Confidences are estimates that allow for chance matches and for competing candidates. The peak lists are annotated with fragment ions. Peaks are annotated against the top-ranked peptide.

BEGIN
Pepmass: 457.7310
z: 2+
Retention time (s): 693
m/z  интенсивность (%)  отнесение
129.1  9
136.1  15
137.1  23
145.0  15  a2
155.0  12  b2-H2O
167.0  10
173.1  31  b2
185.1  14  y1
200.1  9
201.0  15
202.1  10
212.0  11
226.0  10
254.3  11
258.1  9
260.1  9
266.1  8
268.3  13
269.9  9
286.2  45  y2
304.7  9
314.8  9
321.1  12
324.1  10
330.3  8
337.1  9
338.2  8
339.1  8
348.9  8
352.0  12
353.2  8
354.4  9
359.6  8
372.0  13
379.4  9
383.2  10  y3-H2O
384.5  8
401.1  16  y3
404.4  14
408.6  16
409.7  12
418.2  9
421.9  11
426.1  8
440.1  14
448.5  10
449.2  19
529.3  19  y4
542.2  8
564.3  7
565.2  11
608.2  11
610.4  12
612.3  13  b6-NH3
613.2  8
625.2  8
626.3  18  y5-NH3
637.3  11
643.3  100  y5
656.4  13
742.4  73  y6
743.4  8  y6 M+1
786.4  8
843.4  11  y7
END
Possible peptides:
* ATVNQDTR(+10) 99%
Chemical formula: C29[13C]6H61N9[15N]4O15
Mass error: -2.0 ppm
Matched intensity: 42%
Bond coverage: 7 of 7
From protein: Aspartate--tRNA ligase, cytoplasmic (DARS1, P14868)
Position in protein: 172-179
Organism: Homo sapiens
Order not shown by the fragments: none

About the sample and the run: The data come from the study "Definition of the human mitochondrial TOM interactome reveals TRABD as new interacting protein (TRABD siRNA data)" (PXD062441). This sample is of Homo sapiens origin. Conditions of this sample: strain: HEK293 Flp-In T-REx; material: whole cell lysate; medium: SILAC DMEM high glucose with 10% dialyzed FBS; time: 72 h after siRNA transfection; silac mix: TRABD siRNA versus non-targeting siRNA. Protein digestion was performed with trypsin. Fragmentation: HCD; instrument: Orbitrap Ascend. Fragment tolerance: 0.5 m/z.